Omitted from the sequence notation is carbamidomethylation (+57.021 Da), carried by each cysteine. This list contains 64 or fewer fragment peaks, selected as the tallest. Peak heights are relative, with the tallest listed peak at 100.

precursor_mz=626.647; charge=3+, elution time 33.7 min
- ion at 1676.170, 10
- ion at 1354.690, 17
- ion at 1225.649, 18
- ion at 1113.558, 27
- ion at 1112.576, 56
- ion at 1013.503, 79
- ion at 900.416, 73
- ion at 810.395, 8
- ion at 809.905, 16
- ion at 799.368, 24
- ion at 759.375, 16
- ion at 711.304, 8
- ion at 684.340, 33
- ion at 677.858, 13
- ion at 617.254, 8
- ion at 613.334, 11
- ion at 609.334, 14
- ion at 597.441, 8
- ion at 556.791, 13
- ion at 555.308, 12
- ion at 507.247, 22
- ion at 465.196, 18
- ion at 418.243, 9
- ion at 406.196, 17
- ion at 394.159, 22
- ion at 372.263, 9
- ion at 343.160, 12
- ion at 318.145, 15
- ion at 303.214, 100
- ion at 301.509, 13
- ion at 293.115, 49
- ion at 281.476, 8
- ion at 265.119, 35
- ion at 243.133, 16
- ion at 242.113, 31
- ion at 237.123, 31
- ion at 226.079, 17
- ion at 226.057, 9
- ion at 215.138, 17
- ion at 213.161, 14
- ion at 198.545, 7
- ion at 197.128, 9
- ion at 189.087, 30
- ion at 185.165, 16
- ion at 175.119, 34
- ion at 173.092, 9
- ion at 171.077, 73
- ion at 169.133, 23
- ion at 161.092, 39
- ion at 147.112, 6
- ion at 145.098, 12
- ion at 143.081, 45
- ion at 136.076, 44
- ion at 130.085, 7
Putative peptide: STATYEIVITDEHDKR
ID confidence: high, 99%
Other candidates: none
Modified residues: none
Theoretical neutral mass: 1876.9167 Da
Share of listed intensity explained: 81%
Bonds covered: 14 of 15
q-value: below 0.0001
From protein: Hotdog fold thioesterase (OGH68_08650, A0ABY6I733)
Protein positions: 122-137
Species: Streptomyces peucetius
Order not shown by the fragments: S1-T2
Fragment ions:
y1+ +R	175.119
y2+ +K	303.214
y3+ +D	418.243
y4+ +H	555.308
y5+ +E	684.340
y6+ +D	799.368
y7+ +T	900.416
y8+ +I	1013.503
y8++	507.247
y9+ +V	1112.576
y9++	556.791
y10+ +I	1225.649
y10++	613.334
y11+ +E	1354.690
y11++	677.858
y12++ +Y	759.375
y13++ +T	809.905
b2+ +ST	189.087
b2-H2O+	171.077
b3-H2O+	242.113
b4-H2O+	343.160
a2+	161.092
TA-CO internal	145.098
TA internal	173.092
IV-CO internal	185.165
IT-H2O internal	197.128
IV internal	213.161
IT internal	215.138
TY-CO internal	237.123
EI internal	243.133
TY internal	265.119
YE internal	293.115
TYE internal	394.159
YEI internal	406.196
ATYE internal	465.196
Y immonium	136.076

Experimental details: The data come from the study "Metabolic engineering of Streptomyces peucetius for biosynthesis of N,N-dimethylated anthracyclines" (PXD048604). The analysed material came from Streptomyces peucetius subsp. caesius. The digesting enzyme was trypsin. Instrument: Q Exactive HF, HCD.